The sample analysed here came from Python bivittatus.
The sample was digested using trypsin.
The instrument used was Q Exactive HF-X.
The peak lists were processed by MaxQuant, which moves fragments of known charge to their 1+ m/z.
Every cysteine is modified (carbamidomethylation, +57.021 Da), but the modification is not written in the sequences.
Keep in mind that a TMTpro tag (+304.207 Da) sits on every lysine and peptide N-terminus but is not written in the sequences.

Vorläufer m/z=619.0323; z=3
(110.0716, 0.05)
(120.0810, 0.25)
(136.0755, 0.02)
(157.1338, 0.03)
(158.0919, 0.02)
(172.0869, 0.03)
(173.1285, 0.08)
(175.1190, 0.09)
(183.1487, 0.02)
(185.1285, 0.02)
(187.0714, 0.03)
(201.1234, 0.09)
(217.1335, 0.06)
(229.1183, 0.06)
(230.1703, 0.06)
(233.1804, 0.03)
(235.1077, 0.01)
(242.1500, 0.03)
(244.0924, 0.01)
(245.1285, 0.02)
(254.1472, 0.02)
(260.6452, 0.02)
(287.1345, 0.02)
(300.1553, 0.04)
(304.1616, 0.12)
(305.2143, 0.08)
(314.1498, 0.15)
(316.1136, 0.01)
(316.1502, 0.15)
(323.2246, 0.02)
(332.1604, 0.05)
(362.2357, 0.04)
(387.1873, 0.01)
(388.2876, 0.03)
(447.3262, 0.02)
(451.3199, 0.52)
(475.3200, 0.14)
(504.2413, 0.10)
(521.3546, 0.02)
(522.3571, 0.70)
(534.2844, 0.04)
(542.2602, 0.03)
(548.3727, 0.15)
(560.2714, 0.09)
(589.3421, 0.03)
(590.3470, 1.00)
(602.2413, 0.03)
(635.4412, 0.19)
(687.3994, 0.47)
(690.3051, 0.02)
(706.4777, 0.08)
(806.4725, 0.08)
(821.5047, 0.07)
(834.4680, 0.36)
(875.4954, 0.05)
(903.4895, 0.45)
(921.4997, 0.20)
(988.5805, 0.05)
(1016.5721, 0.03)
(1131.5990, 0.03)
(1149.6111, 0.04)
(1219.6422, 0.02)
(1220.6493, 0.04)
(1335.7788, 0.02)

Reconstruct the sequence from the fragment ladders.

With m/z 619.0323 and charge 3+, the precursor has a neutral mass of 1854.075 Da.

Starting from water plus a proton (19.018), the y series reads from the C-terminus:
y1 451.3199: +432.3021 = K(+304.21)
y2 522.3571: +71.0372 = A
y3 635.4412: +113.0841 = L/I
y4 706.4777: +71.0365 = A
y5 821.5047: +115.0270 = D
From: last y ion; to: whole peptide (MH+); difference: 1033.58 = an unassigned stretch

The b series goes from the N-terminus, and its starting value is a proton (1.007):
b1 362.2357: +361.2284 = G with the terminal +304.21
b2 475.3200: +113.0843 = L/I
b3 590.3470: +115.0270 = D
b4 687.3994: +97.0524 = P
b5 834.4680: +147.0686 = F
b6 921.4997: +87.0317 = S
b8 1149.6111: +228.1114 = a gap (could be D + L/I, or E + V, or M + P, in either order)
b9 1220.6493: +71.0382 = A
The gap from the last b ion to the whole peptide (MH+, less water) is 616.42, which corresponds to an unassigned stretch

Between the cleavages of b 921.4997 and y 821.5047, by the precursor mass: 113.09 = L/I

The spectrum matches GIDPFSLDALAK, whose calculated mass is 1854.075 Da. The masses do not tell L from I, so that choice is not read from the ladders.

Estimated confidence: secure
Peak labels:
b3: 590.35
y2: 522.36
y1: 451.32
b4: 687.40
b6-H2O: 903.49
b5: 834.47
Imm-F: 120.08
b6: 921.50
y3: 635.44
int(SLD): 316.15
int(PFS-H2O): 314.15
b2: 475.32
int(SL): 201.12
int(PFSLD): 560.27
a5: 806.47
int(SL-CO): 173.13
whole tag: 305.21
y4: 706.48
y5: 821.50
int(ID): 229.12
int(PF-CO): 217.13
int(PFS): 332.16
b1: 362.24
b8: 1149.61
int(LDA): 300.16
b9: 1220.65
int(DA): 187.07
b7-H2O: 1016.57
b8-H2O: 1131.60
int(AL-CO): 157.13
int(PF): 245.13
a2: 447.33
int(AL): 185.13
int(SLDA): 387.19
int(FS): 235.11